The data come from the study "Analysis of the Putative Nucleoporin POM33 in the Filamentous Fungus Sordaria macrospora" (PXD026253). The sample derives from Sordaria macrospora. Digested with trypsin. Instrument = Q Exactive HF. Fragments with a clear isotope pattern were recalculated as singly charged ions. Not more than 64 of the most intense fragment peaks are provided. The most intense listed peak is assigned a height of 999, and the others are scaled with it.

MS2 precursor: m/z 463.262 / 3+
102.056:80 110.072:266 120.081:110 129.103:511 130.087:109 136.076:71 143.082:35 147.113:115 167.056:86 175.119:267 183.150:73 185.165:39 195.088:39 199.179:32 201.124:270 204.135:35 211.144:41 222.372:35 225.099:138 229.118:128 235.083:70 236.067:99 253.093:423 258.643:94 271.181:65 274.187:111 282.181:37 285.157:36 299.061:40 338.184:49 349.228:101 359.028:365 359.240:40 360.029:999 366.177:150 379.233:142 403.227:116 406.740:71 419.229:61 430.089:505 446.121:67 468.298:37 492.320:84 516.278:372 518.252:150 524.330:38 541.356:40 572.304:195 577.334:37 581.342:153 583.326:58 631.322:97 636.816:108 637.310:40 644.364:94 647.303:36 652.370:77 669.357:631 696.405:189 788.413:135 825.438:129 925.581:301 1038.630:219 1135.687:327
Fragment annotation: 147.113 y1, 204.135 y2, 419.229 y5, 516.278 y6, 258.643 y6^2, 379.233 y8^2, 1038.630 y11, 1135.687 y12, 253.093 b2, 631.322 b6, 129.103 y1-H2O, 130.087 y1-NH3, 235.083 b2-H2O, 225.099 a2, 282.181 internal PLA, 492.320 internal PPLAI, 110.072 Imm-H
Putative peptide: DHPPLAIKPGSAGK
Confidence: confident, 99%
Elemental formula: C62H102N18O18 | Calculated mass: 1386.7619 Da | Matched intensity: 32%